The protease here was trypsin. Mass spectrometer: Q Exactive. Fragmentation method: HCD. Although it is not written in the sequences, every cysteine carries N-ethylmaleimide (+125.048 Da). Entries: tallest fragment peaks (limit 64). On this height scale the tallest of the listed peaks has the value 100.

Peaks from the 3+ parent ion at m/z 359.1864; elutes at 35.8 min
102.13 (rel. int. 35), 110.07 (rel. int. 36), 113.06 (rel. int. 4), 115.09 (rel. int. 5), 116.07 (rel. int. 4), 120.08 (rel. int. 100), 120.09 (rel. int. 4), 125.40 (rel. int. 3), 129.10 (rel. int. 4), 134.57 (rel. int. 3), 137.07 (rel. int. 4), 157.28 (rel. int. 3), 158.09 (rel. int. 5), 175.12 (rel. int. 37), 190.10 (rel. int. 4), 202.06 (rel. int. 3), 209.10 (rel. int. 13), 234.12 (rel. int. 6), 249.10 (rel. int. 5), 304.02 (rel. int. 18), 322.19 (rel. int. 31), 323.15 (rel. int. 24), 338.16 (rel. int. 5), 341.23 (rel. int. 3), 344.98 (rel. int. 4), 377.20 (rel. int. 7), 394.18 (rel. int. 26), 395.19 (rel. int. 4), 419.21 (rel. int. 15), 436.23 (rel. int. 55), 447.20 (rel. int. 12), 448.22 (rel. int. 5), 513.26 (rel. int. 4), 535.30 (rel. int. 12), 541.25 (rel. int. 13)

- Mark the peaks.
  175.12 (y1), 322.19 (y2), 436.23 (y3), 535.30 (y4), 323.15 (b3), 394.18 (b4), 541.25 (b5), 419.21 (y3-NH3), 158.09 (a2), 513.26 (a5), 209.10 (internal HA), 110.07 (immonium H), 120.08 (immonium F)

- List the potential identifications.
  GQHAFVNFR
Confidence: confident, 99%